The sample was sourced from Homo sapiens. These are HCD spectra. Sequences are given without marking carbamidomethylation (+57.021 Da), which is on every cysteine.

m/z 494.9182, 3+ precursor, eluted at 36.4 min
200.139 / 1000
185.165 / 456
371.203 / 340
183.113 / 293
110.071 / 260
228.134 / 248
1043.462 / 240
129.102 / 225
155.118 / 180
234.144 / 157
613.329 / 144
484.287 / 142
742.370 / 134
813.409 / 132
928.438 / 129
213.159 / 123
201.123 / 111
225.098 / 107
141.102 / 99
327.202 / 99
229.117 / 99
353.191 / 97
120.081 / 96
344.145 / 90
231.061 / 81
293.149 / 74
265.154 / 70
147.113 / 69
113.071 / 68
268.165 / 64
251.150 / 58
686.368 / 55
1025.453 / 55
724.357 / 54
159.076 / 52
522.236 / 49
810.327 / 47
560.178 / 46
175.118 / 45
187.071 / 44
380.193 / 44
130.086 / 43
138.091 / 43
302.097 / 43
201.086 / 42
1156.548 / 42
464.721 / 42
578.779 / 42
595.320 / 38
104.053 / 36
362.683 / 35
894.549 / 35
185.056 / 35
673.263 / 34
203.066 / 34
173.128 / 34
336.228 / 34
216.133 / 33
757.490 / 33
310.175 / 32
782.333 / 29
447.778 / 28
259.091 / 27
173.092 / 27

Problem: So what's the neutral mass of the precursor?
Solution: 1481.733 Da; that is (m/z − 1.00728) times 3.

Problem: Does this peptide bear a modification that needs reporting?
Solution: Modifications to report: none.

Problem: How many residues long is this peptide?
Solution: Number of residues: 13.

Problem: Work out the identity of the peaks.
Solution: 110.071 -> imm. H, 129.102 -> y1-H2O, 130.086 -> y1-NH3, 147.113 -> y1, 159.076 -> int DA-CO, 173.092 -> int AE-CO, 185.165 -> int LV-CO, 187.071 -> int DA, 200.139 -> a2, 201.086 -> int AE, 201.123 -> int LD-CO, 203.066 -> int DD-CO, 213.159 -> int LV, 216.133 -> y2-H2O, 225.098 -> int HS, 228.134 -> b2, 229.117 -> int LD, 231.061 -> int DD, 234.144 -> y2, 251.150 -> int IH, 259.091 -> int EE, 302.097 -> int DDA, 310.175 -> b3-NH3, 327.202 -> b3, 344.145 -> int LDD, 353.191 -> y3-H2O, 362.683 -> y6-H2O++, 371.203 -> y3, 380.193 -> int EIH, 464.721 -> y8++, 484.287 -> y4, 522.236 -> y9++, 578.779 -> y10++, 595.320 -> y5-H2O, 613.329 -> y5, 724.357 -> b7-NH3, 742.370 -> y6, 813.409 -> y7, 928.438 -> y8, 1025.453 -> y9-H2O, 1043.462 -> y9, 1156.548 -> y10

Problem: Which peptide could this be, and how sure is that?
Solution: NLVLDDAEEIHSK (confident)

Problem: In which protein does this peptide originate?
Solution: Small nuclear ribonucleoprotein E (SNRPE, P62304), residues 55 to 67.